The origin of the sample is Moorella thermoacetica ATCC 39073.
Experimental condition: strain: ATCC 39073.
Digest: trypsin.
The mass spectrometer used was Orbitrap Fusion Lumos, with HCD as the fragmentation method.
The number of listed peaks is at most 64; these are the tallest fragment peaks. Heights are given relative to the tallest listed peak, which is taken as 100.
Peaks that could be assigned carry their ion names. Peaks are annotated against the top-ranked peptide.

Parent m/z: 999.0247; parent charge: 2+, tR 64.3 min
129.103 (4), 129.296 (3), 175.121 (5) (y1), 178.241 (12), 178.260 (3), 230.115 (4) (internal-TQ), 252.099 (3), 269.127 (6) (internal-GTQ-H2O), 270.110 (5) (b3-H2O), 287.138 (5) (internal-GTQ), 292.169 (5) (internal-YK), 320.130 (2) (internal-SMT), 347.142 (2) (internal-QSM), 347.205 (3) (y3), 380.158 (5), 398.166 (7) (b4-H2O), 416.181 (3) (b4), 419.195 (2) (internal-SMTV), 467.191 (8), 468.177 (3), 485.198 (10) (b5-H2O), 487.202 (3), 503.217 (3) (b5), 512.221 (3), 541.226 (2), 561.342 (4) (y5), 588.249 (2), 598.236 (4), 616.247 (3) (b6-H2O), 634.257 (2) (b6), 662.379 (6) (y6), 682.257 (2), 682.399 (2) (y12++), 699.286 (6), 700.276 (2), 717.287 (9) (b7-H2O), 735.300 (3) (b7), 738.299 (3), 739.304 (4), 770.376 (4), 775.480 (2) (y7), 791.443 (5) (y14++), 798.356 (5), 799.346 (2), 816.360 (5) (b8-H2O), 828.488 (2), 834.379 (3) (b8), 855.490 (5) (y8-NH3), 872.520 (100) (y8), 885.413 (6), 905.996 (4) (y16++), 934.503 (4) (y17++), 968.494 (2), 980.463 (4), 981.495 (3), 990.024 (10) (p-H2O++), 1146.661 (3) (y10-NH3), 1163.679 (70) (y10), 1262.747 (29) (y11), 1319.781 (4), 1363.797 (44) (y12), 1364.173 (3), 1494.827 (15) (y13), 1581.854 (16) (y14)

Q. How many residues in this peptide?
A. Length: 18 residues.

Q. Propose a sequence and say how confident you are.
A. EGTQSMTVYKPITTLATR - 0.99

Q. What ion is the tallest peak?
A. The peak at m/z 872.520 belongs to y8, i.e. the last 8 residues (PITTLATR), charge 1+.